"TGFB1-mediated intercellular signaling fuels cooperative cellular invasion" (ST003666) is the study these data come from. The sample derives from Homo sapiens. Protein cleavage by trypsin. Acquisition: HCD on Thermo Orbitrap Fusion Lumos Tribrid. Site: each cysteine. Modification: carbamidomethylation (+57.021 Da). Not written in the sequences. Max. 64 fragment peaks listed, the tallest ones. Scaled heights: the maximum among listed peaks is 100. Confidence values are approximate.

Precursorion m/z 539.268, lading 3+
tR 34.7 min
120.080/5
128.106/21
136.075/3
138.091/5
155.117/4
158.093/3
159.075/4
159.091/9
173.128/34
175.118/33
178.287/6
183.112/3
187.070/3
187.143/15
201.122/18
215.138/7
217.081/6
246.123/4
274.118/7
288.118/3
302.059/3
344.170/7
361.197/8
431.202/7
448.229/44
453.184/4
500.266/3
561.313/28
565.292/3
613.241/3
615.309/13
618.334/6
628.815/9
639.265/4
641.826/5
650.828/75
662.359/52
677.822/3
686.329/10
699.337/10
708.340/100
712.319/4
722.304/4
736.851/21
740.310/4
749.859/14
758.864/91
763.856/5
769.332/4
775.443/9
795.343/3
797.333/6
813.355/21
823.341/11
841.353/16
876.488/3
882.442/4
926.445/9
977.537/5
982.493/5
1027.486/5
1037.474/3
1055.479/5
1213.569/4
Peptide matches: {"VTDATETTITISWR, carrying a sodium ion in place of a proton (+21.982 Da) at an undetermined site": "90%"}
Protein match: Fibronectin (FN1, P02751); Position in protein: 1913-1926; Observed mass: 1614.782 Da
What each peak is: 158.093 -> y1-NH3 | 159.075 -> int. DA-CO | 159.091 -> imm W | 173.128 -> a2 | 175.118 -> y1 | 183.112 -> b2-H2O | 187.070 -> int. DA | 187.143 -> int. TI-CO | 201.122 -> b2 | 215.138 -> int. TI | 217.081 -> int. TD | 246.123 -> int. SW-CO | 274.118 -> int. SW | 288.118 -> int. TDA | 344.170 -> y2-NH3 | 361.197 -> y2 | 431.202 -> y3-NH3 | 448.229 -> y3 | 561.313 -> y4 | 615.309 -> y10 2+ | 641.826 -> y11-H2O 2+ | 650.828 -> y11 2+ | 662.359 -> y5 | 699.337 -> y12-H2O 2+ | 708.340 -> y12 2+ | 740.310 -> b7 | 749.859 -> y13-H2O 2+ | 758.864 -> y13 2+ | 775.443 -> y6 | 813.355 -> a8 | 823.341 -> b8-H2O | 841.353 -> b8 | 876.488 -> y7 | 977.537 -> y8 | 1027.486 -> a10 | 1037.474 -> b10-H2O | 1055.479 -> b10